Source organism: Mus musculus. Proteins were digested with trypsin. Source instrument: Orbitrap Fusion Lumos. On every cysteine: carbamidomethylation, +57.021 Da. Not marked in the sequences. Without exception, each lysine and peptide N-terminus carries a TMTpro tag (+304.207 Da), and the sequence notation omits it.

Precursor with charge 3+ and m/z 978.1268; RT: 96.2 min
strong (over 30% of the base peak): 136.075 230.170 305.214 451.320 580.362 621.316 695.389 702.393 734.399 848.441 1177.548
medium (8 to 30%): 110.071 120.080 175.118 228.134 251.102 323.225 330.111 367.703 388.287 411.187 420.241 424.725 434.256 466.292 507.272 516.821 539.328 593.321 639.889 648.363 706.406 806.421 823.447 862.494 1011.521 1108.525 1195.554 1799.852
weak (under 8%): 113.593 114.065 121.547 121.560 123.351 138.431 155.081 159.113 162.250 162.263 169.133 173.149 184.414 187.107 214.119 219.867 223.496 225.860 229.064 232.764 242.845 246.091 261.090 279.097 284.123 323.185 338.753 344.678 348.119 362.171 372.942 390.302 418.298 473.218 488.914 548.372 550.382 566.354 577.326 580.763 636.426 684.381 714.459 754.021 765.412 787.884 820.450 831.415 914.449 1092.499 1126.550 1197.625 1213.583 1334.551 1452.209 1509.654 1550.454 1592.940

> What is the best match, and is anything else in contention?
DSNINMESVFDYSDSTQDEK (prob. 0.99)

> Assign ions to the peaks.
451.320 = y1, 580.362 = y2, 695.389 = y3, 823.447 = y4, 1011.521 = y6, 1126.550 = y7, 1213.583 = y8, 420.241 = b1, 507.272 = b2, 621.316 = b3, 734.399 = b4, 848.441 = b5, 1108.525 = b7, 1195.554 = b8, 806.421 = y4-NH3, 831.415 = b5-NH3, 1177.548 = b8-H2O, 593.321 = a3, 706.406 = a4, 820.450 = a5, 159.113 = int. SV-CO, 187.107 = int. SV, 228.134 = int. NI, 246.091 = int. NM, 251.102 = int. YS, 261.090 = int. ME, 279.097 = int. DY, 362.171 = int. VFD, 473.218 = int. NINM, 120.080 = immonium F, 136.075 = immonium Y, 305.214 = whole tag

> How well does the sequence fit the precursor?
By calculation the m/z is 978.1265, which means an error of +0.3 ppm.

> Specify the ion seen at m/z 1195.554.
The ion b8 accounts for m/z 1195.554: the first 8 residues (DSNINMES), charge 1+.

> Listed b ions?
b1, b2, b3, b4, b5, b7 and b8.